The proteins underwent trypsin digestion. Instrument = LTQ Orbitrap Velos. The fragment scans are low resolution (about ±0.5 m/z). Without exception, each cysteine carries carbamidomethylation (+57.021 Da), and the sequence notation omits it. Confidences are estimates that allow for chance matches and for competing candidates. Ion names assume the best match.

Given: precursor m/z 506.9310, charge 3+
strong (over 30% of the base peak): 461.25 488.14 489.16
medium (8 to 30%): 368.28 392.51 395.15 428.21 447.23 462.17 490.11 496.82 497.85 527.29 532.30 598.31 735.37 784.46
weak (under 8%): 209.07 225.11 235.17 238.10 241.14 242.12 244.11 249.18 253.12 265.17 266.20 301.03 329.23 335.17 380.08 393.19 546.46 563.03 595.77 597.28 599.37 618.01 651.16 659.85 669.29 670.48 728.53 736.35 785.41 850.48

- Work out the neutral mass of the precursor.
  It is 1517.771 Da, since (m/z − 1.00728) × 3 gives that value.

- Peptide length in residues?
  The peptide is 13 residues long.

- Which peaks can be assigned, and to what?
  [(488.14, "b8-NH3++ or b8-H2O++"), (461.25, "b7++"), (368.28, "y7++"), (496.82, "b8++"), (527.29, "y5"), (598.31, "y6"), (392.51, "b6++"), (428.21, "y4"), (784.46, "b6"), (532.30, "b4"), (395.15, "b3"), (735.37, "y7"), (546.46, "b9++"), (669.29, "b5"), (563.03, "y10++"), (785.41, "b6 isotope"), (335.17, "b5++"), (736.35, "y7 isotope"), (599.37, "y6 isotope"), (329.23, "y3"), (850.48, "y8"), (266.20, "b2"), (670.48, "b5 isotope")]

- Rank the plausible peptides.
  R(+10)VEHHDHAVVSGR(+10) (confidence 99%)

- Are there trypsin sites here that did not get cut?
  No missed cleavages.

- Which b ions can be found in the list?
  b2, b3, b4, b5, b6, b7, b8 and b9.

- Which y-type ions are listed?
  y3, y4, y5, y6, y7, y8 and y10.